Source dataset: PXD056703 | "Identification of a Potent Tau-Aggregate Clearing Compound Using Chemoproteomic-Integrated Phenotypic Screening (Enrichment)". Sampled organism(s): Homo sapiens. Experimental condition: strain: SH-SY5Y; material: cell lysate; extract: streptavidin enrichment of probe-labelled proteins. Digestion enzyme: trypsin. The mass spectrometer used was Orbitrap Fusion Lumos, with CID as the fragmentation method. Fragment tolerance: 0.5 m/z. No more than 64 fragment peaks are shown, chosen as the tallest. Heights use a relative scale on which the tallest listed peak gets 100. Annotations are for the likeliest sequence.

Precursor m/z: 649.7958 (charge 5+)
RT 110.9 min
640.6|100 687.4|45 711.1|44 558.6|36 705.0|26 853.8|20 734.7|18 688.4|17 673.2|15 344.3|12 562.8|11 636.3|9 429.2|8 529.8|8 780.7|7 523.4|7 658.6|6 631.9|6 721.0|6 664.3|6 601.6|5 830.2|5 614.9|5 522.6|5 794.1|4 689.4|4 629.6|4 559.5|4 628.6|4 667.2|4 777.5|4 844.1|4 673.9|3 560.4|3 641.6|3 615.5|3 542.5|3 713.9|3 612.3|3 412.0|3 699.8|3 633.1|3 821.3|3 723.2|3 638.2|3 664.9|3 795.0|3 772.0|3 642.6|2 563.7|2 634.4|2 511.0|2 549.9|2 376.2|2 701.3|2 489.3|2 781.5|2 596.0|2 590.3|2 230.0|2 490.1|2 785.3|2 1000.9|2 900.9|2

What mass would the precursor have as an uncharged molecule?
Computed: 3243.943 Da. Method: (m/z − 1.00728) × 5.

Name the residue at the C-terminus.
Lysine, symbol K.

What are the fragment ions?
376.2 y1 +K[TMT6plex] | 489.3 y2 +I | 687.4 y4 +PT | 344.3 y4++ | 558.6 y6++ +AK[TMT6plex] | 830.2 y11++ | 794.1 b12++ | 562.8 b13+++ +V | 673.2 b16+++ +DES | 711.1 b17+++ +L | 734.7 b18+++ +A | 853.8 b19+++ +K[TMT6plex] | 688.4 y4 13C

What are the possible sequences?
IAHLDLK[TMT6plex]PENILVDESLAK[TMT6plex]PTIK[TMT6plex]
Certainty: 99%